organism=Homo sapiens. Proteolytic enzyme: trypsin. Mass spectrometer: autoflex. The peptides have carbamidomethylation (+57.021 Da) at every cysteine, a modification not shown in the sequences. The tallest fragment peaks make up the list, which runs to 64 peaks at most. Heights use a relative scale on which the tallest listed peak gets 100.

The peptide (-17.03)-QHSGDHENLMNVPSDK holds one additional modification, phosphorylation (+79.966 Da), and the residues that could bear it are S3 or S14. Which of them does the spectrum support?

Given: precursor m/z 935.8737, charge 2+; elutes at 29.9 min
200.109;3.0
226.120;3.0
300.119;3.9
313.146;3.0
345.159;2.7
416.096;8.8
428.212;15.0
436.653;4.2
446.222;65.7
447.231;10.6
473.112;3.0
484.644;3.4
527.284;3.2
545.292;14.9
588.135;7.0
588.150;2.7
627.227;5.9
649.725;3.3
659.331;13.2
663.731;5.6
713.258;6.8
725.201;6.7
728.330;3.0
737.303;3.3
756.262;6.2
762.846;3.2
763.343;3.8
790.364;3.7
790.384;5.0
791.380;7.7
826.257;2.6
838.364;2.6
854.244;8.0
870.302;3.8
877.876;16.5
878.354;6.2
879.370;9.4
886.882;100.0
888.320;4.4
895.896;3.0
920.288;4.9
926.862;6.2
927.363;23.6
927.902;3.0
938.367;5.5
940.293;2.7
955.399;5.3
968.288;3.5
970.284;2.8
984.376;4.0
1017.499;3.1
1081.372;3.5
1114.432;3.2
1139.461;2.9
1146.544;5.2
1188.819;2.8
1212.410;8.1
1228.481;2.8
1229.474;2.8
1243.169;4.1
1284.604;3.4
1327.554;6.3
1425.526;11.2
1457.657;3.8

Modification at S3 explains y4 at 446.222, y5 at 545.292 and y6 at 659.331; modification at S14 does not. The peptide is (-17.03)-QHS(+79.97)GDHENLMNVPSDK, with the modification on S3.

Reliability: 99%
What each peak is:
  886.882 precursor-H3PO4++
  446.222 y4
  927.363 precursor-NH3++
  428.212 y4-H2O
  545.292 y5
  659.331 y6
  1425.526 b12
  416.096 b3
  1212.410 b10
  854.244 b7
  713.258 b12++
  725.201 b6
  1327.554 b12-H3PO4
  756.262 b7-H3PO4
  926.862 precursor-H2O++
  627.227 b6-H3PO4
  663.731 b11++
  1146.544 y10
  790.384 y7
  300.119 int PSD
  763.343 y14-H3PO4++ M+1
  870.302 b8-H3PO4
  968.288 b8
  1081.372 b9
  484.644 b8++
  1114.432 b10-H3PO4
  527.284 y5-H2O
  762.846 y14-H3PO4++
  1017.499 y9
  728.330 y13++
  473.112 b4
  1229.474 b11-H3PO4 M+1
  1228.481 b11-H3PO4
  588.150 b5
  345.159 int MNV
  940.293 a8